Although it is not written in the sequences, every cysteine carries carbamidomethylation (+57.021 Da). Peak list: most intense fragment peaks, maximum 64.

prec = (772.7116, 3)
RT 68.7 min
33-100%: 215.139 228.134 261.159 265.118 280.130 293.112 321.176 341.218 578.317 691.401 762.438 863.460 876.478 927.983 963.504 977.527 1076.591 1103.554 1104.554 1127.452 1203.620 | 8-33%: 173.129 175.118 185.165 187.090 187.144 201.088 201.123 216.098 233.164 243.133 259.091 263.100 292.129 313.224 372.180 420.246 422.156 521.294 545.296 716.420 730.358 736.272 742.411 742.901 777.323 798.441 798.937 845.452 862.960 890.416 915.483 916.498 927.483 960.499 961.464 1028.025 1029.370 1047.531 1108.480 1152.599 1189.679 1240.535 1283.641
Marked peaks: 321.18 y3; 420.25 y4; 521.29 y5; 578.32 y6; 691.40 y7; 762.44 y8; 876.48 y9; 977.53 y10; 1076.59 y11; 1189.68 y12; 293.11 b2; 422.16 b3; 736.27 b6; 1127.45 b9; 1240.54 b10; 960.50 y10-NH3; 265.12 a2
Sequences that fit:
1. YEEQGEYEVIVTNALGTVSSK (0.99)
Modifications: none
Molecular formula: C101H158N24O38
Calculated monoisotopic mass: 2315.1169 Da
Share of listed intensity explained: 39%
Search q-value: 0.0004
Organism: Psylliodes chrysocephalus
Residues whose order the peaks leave open: Y1-E2, Q4-E6, Y7-V9, S19-K21

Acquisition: The biological source of the sample is Psylliodes chrysocephalus. Conditions of this sample: material: whole body, adult females (pool of 4). Peptides were generated by digestion with trypsin. Fragment spectra were generated by HCD and measured on Q Exactive.